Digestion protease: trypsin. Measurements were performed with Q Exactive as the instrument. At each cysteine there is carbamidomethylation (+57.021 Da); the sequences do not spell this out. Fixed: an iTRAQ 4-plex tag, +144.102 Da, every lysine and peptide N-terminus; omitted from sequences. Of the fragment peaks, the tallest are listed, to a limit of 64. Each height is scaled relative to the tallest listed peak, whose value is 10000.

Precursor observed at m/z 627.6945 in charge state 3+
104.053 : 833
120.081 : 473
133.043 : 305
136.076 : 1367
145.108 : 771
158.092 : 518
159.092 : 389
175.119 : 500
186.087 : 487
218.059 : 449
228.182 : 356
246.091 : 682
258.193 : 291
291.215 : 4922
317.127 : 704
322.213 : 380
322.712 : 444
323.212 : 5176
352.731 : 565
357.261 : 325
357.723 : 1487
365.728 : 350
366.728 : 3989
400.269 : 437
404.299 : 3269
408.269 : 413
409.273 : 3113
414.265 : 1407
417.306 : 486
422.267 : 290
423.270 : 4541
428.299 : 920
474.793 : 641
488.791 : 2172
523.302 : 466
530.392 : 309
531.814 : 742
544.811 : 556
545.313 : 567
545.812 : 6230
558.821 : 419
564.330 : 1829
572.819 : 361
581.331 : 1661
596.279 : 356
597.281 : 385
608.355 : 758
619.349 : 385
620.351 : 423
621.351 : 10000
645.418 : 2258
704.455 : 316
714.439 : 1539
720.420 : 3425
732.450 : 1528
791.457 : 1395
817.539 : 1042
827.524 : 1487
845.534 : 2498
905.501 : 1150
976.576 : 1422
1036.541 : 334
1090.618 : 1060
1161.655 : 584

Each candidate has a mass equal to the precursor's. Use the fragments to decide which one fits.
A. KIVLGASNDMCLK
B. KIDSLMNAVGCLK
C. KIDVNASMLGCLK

Option B, KIDSLMNAVGCLK.

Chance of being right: 0.99
Peak assignments: 291.22 = y1, 404.30 = y2, 564.33 = y3, 621.35 = y4, 720.42 = y5, 791.46 = y6, 905.50 = y7, 1036.54 = y8, 417.31 = b1, 530.39 = b2, 645.42 = b3, 323.21 = b3(2+), 732.45 = b4, 366.73 = b4(2+), 845.53 = b5, 423.27 = b5(2+), 976.58 = b6, 488.79 = b6(2+), 1090.62 = b7, 545.81 = b7(2+), 1161.66 = b8, 581.33 = b8(2+), 714.44 = b4-H2O, 357.72 = b4-H2O(2+), 827.52 = b5-H2O, 414.27 = b5-H2O(2+), 572.82 = b8-NH3(2+), 704.46 = a4, 817.54 = a5, 158.09 = NA-CO internal, 186.09 = NA internal, 218.06 = GC internal, 246.09 = MN internal, 317.13 = MNA internal, 104.05 = M immonium, 133.04 = C(cam) immonium, 145.11 = whole tag